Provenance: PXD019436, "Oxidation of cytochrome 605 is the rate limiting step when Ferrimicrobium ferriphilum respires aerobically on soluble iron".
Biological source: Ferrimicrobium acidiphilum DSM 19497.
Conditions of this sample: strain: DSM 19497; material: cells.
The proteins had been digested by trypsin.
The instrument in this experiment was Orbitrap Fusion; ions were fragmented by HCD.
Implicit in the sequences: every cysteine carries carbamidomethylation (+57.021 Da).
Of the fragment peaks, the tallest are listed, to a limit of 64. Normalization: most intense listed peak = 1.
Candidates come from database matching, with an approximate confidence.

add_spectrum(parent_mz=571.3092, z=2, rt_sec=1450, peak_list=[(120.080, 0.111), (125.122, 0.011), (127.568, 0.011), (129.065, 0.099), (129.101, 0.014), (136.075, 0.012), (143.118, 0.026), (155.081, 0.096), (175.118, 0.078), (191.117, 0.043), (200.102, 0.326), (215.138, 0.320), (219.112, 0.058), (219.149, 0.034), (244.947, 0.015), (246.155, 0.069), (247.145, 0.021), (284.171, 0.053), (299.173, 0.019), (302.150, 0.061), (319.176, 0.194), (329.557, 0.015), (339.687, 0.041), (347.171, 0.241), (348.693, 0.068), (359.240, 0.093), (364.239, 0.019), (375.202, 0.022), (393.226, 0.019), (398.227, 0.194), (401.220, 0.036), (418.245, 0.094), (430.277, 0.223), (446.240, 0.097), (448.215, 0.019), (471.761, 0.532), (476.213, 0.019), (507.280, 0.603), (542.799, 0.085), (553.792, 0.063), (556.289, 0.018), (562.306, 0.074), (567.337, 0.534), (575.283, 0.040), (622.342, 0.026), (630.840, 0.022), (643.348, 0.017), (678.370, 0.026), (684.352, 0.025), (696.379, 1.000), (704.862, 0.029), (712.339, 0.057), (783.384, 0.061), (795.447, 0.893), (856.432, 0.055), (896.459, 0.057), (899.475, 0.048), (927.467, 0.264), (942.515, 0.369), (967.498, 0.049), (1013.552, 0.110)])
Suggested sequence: GAAFVEHALAR
How sure: 0.99
Calculated monoisotopic mass: 1140.6040 Da
Precursor mass error: -0.1 ppm
Intensity explained: 84%
Bonds covered: 10 of 10
Protein: Glucokinase (glkA, A0A0D8FYT2)
Location: 277-287
Measured neutral mass: 1140.604 Da
Labelled peaks:
* 120.080 = F immonium
* 129.065 = b2
* 175.118 = y1
* 191.117 = internal AF-CO
* 200.102 = b3
* 219.112 = internal AF
* 219.149 = internal FV-CO
* 246.155 = y2
* 247.145 = internal FV
* 284.171 = y5^2
* 319.176 = a4
* 339.687 = y6-H2O^2
* 347.171 = b4
* 348.693 = y6^2
* 359.240 = y3
* 393.226 = internal HALA
* 398.227 = y7^2
* 418.245 = a5
* 430.277 = y4
* 446.240 = b5
* 471.761 = y8^2
* 507.280 = y9^2
* 542.799 = y10^2
* 562.306 = parent-H2O^2
* 567.337 = y5
* 575.283 = b6
* 678.370 = y6-H2O
* 696.379 = y6
* 712.339 = b7
* 783.384 = b8
* 795.447 = y7
* 896.459 = b9
* 942.515 = y8
* 967.498 = b10
* 1013.552 = y9